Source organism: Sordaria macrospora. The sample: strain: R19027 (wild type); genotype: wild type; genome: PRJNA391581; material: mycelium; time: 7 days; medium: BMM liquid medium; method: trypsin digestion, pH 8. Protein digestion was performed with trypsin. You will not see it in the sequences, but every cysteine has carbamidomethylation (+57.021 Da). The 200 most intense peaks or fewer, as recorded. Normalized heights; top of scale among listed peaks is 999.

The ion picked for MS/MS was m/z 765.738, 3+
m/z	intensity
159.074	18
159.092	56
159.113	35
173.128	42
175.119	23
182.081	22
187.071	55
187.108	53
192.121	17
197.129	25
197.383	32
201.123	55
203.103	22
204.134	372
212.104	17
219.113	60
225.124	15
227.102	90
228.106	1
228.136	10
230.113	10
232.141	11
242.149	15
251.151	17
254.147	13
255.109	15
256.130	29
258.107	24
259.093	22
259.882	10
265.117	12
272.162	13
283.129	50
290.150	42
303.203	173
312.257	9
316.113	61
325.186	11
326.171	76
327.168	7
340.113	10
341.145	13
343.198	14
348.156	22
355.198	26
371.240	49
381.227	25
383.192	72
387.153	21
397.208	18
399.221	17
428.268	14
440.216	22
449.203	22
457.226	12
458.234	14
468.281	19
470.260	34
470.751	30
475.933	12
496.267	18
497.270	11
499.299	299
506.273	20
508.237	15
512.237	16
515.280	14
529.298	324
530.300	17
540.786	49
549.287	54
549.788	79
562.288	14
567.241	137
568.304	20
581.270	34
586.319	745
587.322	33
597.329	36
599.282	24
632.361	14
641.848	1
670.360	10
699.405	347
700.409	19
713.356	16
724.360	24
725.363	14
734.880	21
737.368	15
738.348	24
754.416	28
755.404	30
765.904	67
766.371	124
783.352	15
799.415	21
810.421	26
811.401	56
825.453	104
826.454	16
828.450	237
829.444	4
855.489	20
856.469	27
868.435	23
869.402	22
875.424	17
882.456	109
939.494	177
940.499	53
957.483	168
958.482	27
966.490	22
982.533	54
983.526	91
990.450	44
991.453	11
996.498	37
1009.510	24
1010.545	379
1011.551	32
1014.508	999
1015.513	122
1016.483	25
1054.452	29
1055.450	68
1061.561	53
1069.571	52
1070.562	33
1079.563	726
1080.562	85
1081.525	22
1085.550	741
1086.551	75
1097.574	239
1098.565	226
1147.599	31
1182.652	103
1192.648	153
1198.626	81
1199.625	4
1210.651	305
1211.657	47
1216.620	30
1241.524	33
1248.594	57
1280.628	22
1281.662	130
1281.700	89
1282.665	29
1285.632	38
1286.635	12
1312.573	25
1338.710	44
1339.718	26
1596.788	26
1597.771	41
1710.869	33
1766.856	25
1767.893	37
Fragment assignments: 204.134 y2 +GK; 303.203 y3 +V; 529.298 y5 +PE; 586.319 y6 +G; 699.405 y7 +L; 828.450 y8 +E; 957.483 y9 +E; 1014.508 y10 +G; 1085.550 y11 +A; 1198.626 y12 +L; 230.113 b3 +AGT; 343.198 b4 +L; 499.299 b5 +R; 754.416 b8 +PGT; 825.453 b9 +A; 939.494 b11 +GG; 470.260 b11²⁺; 1010.545 b12 +A; 1097.574 b13 +S; 549.287 b13²⁺; 1210.651 b14 +L; 1281.700 b15 +A; 1338.710 b16 +G; 1596.788 b18 +EE; 187.108 y2-NH3; 568.304 y6-H2O; 810.421 y8-H2O; 996.498 y10-H2O; 212.104 b3-H2O; 325.186 b4-H2O; 1079.563 b13-H2O; 540.786 b13-NH3²⁺; 1192.648 b14-H2O; 597.329 b14-NH3²⁺; 1069.571 a13; 1182.652 a14; 173.128 internal SL-CO; 187.071 internal GE; 201.123 internal SL; 227.102 internal PE; 242.149 internal LAG; 254.147 internal GTL-H2O; 256.130 internal PGT; 258.107 internal AGE; 259.093 internal EE; 272.162 internal GTL; 316.113 internal GEE; 326.171 internal PEV; 327.168 internal PGTA; 371.240 internal TLR; 383.192 internal GPEV; 387.153 internal AGEE; 397.208 internal ELGP; 228.106 internal PE M+1; 530.300 y5 M+1; 587.322 y6 M+1; 700.409 y7 M+1; 826.454 b9 M+1; 940.499 b11 M+1; 958.482 y9 M+1; 1011.551 b12 M+1; 1015.513 y10 M+1; 1080.562 b13-H2O M+1; 1086.551 y11 M+1; 1199.625 y12 M+1; 1211.657 b14 M+1; 1339.718 b16 M+1
Proposed sequence: AGTLRPGTAGGASLAGEELGPEVGK - confident, 99%
Modified residues: none; Calculated monoisotopic mass: 2294.1866 Da; Share of listed intensity explained: 74%; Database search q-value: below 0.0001; Species: Sordaria macrospora